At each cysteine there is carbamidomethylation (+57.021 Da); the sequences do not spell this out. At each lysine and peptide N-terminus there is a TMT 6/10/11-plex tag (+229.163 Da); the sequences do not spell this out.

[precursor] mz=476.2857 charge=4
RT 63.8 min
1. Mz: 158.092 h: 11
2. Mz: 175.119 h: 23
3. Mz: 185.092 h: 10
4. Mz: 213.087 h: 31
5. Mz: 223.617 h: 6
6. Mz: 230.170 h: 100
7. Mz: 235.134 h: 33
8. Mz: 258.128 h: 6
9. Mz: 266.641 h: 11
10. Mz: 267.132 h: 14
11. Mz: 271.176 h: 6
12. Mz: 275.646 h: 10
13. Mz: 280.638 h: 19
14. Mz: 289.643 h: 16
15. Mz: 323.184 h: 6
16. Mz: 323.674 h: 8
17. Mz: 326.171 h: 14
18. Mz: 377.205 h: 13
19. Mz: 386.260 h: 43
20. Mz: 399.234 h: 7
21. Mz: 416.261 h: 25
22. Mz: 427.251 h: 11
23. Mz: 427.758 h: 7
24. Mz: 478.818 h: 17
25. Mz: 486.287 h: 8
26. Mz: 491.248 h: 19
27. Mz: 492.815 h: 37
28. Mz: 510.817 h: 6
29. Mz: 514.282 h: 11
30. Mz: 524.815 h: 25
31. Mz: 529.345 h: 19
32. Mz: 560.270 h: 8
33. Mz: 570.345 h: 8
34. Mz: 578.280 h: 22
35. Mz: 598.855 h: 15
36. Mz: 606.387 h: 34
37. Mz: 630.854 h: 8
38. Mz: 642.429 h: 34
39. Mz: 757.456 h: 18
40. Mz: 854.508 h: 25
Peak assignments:
y1 175.119
y3 416.261
y4 529.345
y5 642.429
y6 757.456
y7 854.508
y7^2 427.758
y8^2 606.387
b1 377.205
b2 491.248
b3 578.280
b5^2 524.815
b7^2 630.854
y1-17 158.092
y2-17 271.176
y3-17 399.234
b2-64 427.251
b3-64 514.282
b3-18 560.270
internal PD-28 185.092
internal PD 213.087
internal PDL 326.171
internal KPD 570.345
whole tag 230.170
Rank 1: M[Oxidation]NSIKPDLIQLR
Match probability: 0.99
Alternatives: none
Modified residues: oxidation on M1; Matched intensity: 66%; Bonds covered: 10 of 11; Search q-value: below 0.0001; Precursor neutral mass: 1901.114 Da

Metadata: The specimen is from Mus musculus. The sample: material: CD4+ T cell blasts; extract: streptavidin affinity purification; mixed: p110δ-AviTag vs control pull-down, unstimulated vs TCR-stimulated. The digesting enzyme was trypsin. The mass spectrometer used was Q Exactive Plus, with HCD as the fragmentation method.